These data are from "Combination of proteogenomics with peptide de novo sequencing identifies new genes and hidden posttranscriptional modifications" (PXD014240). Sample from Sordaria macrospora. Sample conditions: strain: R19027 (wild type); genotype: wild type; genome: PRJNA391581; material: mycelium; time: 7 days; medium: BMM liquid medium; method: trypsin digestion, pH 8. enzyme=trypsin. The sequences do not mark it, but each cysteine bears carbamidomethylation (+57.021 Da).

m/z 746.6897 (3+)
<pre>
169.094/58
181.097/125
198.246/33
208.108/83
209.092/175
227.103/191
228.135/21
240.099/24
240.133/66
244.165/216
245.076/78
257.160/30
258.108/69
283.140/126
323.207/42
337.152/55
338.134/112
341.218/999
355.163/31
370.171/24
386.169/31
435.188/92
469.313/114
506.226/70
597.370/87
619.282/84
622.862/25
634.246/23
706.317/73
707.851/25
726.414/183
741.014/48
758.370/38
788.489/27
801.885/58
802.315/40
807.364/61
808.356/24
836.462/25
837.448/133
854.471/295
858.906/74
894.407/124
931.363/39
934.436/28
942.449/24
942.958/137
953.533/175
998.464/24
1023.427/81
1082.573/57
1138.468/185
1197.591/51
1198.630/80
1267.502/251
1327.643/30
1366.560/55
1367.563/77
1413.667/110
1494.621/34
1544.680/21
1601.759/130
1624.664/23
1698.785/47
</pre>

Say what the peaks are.
208.108 b2-H2O+, 209.092 b2-NH3+, 227.103 internal-PE, 228.135 internal-VQ, 240.099 internal-QE-H2O, 244.165 y2+, 245.076 internal-ED, 257.160 internal-QK, 258.108 internal-QE, 283.140 internal-PAN, 323.207 y3-H2O+, 337.152 b3-H2O+, 338.134 b3-NH3+, 341.218 y3+, 355.163 b3+, 370.171 internal-PANS, 435.188 b4-NH3+, 469.313 y4+, 506.226 b5-NH3+, 597.370 y5+, 619.282 b6-H2O+, 706.317 b7-H2O+, 726.414 y6+, 741.014 precursor-NH3+++, 807.364 b8-H2O+, 808.356 b8-NH3+, 836.462 y7-H2O+, 837.448 y7-NH3+, 854.471 y7+, 894.407 b9-H2O+, 942.449 y17++, 953.533 y8+, 998.464 y18-NH3++, 1023.427 b10-H2O+, 1082.573 y9+, 1138.468 b11-H2O+, 1197.591 y10+, 1267.502 b12-H2O+, 1366.560 b13-H2O+, 1367.563 b13-NH3+, 1413.667 y12+, 1494.621 b14-H2O+, 1601.759 y14+, 1624.664 b15-NH3+, 1698.785 y15-NH3+

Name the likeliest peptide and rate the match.
QPEPANSTSEDEVQEQKPPK
Estimated confidence: almost certain

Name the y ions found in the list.
y2, y3, y4, y5, y6, y7, y8, y9, y10, y12, y14 and y17.